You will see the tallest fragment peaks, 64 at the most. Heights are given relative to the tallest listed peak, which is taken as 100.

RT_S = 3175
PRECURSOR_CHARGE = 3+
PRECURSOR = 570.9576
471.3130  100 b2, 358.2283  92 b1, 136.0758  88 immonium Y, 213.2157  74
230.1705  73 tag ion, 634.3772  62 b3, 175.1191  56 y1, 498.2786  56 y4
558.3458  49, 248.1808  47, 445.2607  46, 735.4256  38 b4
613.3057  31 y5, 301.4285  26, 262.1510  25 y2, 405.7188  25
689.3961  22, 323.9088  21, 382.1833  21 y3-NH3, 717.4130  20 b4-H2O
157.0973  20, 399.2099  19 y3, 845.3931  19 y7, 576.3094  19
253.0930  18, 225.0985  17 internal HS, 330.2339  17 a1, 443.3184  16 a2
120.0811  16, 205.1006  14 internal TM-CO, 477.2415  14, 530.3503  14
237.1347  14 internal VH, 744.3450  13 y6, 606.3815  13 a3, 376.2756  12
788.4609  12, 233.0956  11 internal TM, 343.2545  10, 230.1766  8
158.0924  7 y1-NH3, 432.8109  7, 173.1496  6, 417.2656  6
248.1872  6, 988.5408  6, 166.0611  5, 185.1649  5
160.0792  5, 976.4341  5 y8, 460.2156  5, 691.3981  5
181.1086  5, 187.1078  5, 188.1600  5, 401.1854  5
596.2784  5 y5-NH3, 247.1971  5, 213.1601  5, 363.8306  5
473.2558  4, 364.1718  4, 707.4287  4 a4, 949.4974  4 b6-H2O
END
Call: [TMT6plex]-QLYTMTMDVHSR [high]
Chemical formula: C70[13C]4H120N19[15N]O22S2; Theoretical neutral mass: 1709.8432 Da; Precursor error: +4.5 ppm; Backbone bonds with an ion: 11 of 11; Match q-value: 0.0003; Source protein: RNA cytidine acetyltransferase (Nat10, Q8K224); Protein positions: 159-170; Protein's organism: Mus musculus; Neutral mass: 1709.851 Da; Stretches of unproven order: none

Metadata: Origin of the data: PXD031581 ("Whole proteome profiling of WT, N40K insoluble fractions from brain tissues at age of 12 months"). This one is from Mus musculus. Experimental condition: run type: fraction series; material: hippocampus; time: 12 months of age; extract: RIPA-insoluble fraction (8 M urea, 2% SDS); tmt mix: wild type and N40K transgenic; fraction: 15. For digestion, trypsin was used. Tandem mass spectra were obtained on Q Exactive HF by means of HCD fragmentation.